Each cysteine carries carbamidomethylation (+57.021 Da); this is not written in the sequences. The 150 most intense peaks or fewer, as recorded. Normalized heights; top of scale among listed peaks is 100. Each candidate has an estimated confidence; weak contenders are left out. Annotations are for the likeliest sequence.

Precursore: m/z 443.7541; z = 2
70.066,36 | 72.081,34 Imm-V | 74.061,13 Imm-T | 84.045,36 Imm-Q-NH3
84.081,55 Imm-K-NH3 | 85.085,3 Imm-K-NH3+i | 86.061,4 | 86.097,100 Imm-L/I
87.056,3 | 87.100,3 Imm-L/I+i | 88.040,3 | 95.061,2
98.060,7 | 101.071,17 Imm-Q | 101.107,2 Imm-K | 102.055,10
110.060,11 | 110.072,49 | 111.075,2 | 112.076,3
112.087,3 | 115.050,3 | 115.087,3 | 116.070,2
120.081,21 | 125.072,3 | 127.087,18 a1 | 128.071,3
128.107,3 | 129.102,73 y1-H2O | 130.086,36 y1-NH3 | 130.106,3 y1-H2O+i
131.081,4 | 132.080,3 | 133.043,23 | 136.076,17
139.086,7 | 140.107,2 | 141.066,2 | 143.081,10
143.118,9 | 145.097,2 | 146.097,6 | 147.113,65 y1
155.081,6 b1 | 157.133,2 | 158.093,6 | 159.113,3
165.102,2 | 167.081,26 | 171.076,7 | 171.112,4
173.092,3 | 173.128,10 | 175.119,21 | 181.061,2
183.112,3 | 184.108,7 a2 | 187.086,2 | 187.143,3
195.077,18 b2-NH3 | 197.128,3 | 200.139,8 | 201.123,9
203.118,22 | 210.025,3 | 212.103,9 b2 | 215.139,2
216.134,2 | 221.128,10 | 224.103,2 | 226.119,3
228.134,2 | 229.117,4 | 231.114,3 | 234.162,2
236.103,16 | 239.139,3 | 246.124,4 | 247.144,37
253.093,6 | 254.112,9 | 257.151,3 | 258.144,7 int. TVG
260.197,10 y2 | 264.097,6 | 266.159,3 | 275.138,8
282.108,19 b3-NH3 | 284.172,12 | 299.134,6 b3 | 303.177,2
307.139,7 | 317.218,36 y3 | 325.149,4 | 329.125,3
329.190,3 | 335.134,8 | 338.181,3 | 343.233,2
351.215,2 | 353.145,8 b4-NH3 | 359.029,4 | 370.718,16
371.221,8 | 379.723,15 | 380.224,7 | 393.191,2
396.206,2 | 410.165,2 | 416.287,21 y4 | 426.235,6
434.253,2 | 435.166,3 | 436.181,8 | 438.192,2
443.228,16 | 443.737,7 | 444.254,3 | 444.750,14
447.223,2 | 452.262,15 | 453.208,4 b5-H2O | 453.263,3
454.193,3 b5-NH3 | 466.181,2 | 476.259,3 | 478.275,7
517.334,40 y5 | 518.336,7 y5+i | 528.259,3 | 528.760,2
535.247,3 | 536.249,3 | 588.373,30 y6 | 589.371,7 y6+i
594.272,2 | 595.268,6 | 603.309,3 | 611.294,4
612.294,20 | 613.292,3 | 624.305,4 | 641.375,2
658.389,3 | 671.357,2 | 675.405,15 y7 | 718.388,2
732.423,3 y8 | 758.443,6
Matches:
#1 [Delta:H(2)C(2)]-QGSATVGLK (0.80)
#2 none of these (0.20)

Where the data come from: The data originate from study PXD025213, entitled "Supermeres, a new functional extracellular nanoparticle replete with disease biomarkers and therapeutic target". The sample was sourced from Homo sapiens. Protein cleavage by trypsin. Note that the data were acquired on Q Exactive Plus with HCD fragmentation.